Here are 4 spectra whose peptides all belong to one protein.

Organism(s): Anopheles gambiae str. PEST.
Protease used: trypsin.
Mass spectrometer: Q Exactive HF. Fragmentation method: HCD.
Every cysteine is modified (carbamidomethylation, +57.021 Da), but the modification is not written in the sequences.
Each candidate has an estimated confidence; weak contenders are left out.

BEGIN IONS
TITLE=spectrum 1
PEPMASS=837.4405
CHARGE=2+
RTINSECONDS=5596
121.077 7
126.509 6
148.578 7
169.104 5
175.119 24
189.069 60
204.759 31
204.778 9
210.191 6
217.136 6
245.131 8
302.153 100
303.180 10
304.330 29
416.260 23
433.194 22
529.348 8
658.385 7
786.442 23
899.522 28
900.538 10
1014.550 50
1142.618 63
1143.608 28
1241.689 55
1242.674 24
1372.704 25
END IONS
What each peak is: 175.12: y1; 303.18: y2; 416.26: y3; 529.35: y4; 658.39: y5; 786.44: y6; 899.52: y7; 1014.55: y8; 1142.62: y9; 1241.69: y10; 1372.70: y11; 189.07: b2; 302.15: b3; 433.19: b4; 217.14: int(ML-CO); 245.13: int(ML)
Top candidate: GMLMVQDLQELIQR, probability 99%

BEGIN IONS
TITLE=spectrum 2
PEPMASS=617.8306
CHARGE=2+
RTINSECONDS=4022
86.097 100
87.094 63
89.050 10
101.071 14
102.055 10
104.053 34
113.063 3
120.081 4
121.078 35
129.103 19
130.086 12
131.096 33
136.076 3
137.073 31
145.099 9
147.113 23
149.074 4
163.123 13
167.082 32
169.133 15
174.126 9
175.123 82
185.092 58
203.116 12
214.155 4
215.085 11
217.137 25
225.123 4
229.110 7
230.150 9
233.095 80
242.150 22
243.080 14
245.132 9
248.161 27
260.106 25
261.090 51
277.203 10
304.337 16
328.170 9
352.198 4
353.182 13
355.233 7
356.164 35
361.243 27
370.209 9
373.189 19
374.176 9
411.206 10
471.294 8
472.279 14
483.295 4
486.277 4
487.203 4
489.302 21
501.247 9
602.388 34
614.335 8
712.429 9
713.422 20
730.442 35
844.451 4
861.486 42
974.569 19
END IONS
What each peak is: 147.11: y1; 248.16: y2; 361.24: y3; 489.30: y4; 602.39: y5; 730.44: y6; 861.49: y7; 974.57: y8; 261.09: b2; 374.18: b3; 129.10: y1-H2O; 130.09: y1-NH3; 230.15: y2-H2O; 471.29: y4-H2O; 472.28: y4-NH3; 712.43: y6-H2O; 713.42: y6-NH3; 844.45: y7-NH3; 243.08: b2-H2O; 356.16: b3-H2O; 487.20: b4-H2O; 102.06: a1; 233.10: a2; 214.16: int(QL-CO); 217.14: int(ML-CO); 242.15: int(QL); 245.13: int(ML); 260.11: int(MQ); 355.23: int(LQL); 370.21: int(QLQ); 373.19: int(LMQ); 483.30: int(QLQL); 486.28: int(LMQL); 501.25: int(MQLQ); 86.10: L/I immonium; 101.07: Q immonium; 104.05: M immonium
Top candidate: EMLMQLQLTK, probability 99%

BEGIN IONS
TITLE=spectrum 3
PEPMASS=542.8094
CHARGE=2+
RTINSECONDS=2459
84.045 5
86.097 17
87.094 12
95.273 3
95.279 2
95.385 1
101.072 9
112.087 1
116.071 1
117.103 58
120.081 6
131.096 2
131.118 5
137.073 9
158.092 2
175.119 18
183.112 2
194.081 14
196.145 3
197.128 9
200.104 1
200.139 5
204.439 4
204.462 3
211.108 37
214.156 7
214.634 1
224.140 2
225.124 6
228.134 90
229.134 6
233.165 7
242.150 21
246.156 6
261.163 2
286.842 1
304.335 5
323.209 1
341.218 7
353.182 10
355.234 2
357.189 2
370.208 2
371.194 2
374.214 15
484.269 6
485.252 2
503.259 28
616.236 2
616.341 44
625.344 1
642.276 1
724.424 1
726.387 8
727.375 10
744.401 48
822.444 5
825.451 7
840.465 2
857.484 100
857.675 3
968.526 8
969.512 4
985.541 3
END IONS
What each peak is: 175.12: y1; 246.16: y2; 374.21: y3; 503.26: y4; 616.34: y5; 744.40: y6; 857.48: y7; 985.54: y8; 228.13: b2; 341.22: b3; 158.09: y1-NH3; 357.19: y3-NH3; 485.25: y4-H2O; 726.39: y6-H2O; 727.38: y6-NH3; 840.47: y7-NH3; 484.27: y8-H2O++; 211.11: b2-NH3; 323.21: b3-H2O; 200.14: a2; 200.10: int(QA); 214.16: int(QL-CO); 242.15: int(QL); 353.18: int(QIE-H2O); 355.23: int(LQI); 370.21: int(QLQ); 371.19: int(QIE); 84.05: E-H2O immonium; 86.10: L/I immonium; 101.07: Q immonium; 112.09: R-NH3 immonium
Top candidate: VQLQIEQAR, probability 99%

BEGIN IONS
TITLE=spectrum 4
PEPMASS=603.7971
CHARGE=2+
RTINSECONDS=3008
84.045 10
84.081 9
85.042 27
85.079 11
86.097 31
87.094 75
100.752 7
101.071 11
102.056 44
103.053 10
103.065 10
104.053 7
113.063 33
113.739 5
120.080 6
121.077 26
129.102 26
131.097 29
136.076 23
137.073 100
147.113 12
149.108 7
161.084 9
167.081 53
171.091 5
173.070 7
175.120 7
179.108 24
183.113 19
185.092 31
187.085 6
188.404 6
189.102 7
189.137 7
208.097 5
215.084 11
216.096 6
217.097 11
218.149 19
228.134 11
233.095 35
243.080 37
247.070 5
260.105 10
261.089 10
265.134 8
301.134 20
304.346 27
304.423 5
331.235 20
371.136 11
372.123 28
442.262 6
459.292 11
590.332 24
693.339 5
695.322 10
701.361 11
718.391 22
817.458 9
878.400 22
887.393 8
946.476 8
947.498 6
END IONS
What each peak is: 147.11: y1; 218.15: y2; 331.24: y3; 459.29: y4; 590.33: y5; 718.39: y6; 817.46: y7; 261.09: b2; 129.10: y1-H2O; 442.26: y4-NH3; 701.36: y6-NH3; 243.08: b2-H2O; 372.12: b3-H2O; 102.06: a1; 233.10: a2; 84.05: E-H2O immonium; 84.08: K-NH3 immonium; 86.10: L/I immonium; 101.07: Q immonium; 104.05: M immonium
Top candidate: EMEVQMQLAK, probability 99%

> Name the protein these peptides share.
Plugin (AGAP009368, D2K8K7).

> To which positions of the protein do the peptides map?
EMEVQMQLAK (299-308), GMLMVQDLQELIQR (392-405), EMLMQLQLTK (500-509), VQLQIEQAR (515-523).

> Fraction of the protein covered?
Sequence coverage: 43/557 residues, 8%.